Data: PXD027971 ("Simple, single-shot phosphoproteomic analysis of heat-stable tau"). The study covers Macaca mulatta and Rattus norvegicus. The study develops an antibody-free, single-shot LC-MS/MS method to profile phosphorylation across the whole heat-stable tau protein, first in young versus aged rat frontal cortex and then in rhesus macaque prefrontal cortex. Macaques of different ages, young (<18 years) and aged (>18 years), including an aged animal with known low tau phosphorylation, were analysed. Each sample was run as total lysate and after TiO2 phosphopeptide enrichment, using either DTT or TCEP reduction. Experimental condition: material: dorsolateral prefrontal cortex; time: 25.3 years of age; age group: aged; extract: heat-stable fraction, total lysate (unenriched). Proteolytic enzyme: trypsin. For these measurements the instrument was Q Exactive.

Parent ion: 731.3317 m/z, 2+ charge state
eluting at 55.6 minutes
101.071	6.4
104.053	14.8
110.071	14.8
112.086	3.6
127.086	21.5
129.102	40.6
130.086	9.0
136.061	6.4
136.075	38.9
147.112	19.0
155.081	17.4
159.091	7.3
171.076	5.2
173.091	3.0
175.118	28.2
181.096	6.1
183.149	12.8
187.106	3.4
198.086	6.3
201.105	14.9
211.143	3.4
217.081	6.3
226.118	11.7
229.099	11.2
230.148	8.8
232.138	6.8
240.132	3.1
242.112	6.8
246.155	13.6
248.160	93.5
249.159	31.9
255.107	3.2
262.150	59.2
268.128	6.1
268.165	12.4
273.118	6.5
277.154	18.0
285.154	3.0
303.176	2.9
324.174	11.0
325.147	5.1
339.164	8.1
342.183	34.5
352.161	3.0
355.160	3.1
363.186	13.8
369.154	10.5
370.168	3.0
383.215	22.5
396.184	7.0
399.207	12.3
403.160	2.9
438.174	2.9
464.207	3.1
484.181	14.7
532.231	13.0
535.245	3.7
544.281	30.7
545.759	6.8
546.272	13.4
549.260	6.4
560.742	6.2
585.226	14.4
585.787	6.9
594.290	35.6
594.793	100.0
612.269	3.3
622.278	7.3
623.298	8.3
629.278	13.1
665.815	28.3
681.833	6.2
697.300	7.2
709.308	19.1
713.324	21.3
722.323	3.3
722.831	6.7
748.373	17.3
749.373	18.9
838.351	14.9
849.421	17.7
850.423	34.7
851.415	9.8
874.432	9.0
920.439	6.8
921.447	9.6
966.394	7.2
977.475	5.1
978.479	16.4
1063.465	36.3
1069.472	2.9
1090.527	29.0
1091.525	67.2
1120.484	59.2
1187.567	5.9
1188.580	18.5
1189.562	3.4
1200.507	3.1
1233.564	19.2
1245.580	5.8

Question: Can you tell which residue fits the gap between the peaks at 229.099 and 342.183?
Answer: They sit 113.084 apart, and that matches leucine or isoleucine (L/I) (residue mass 113.084).

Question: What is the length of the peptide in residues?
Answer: The peptide has 14 residues.

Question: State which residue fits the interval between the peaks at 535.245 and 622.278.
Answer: With a residue mass of 87.032, serine (S) matches the gap of 87.033.

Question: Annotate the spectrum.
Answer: y1 +R 175.118, y2 +S 262.150, y4 +SD 464.207, y5 +A 535.245, y6 +S 622.278, y7 +S 709.308, y7^2+ 355.160, y8 +E 838.351, y10 +PQ 1063.465, y10^2+ 532.231, y11 +G 1120.484, y11^2+ 560.742, y12 +L 1233.564, y13^2+ +P 665.815, b2 +MP 229.099, b3 +L 342.183, b4 +G 399.207, b12 1200.507, b3-18 324.174, a2 201.105, p-18^2+ 722.323, int(PLG) 268.165, imm(Q) 101.071, imm(M) 104.053, imm(R-17) 112.086

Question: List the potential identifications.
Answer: MPLGPQESSASDSR
Assignment confidence: high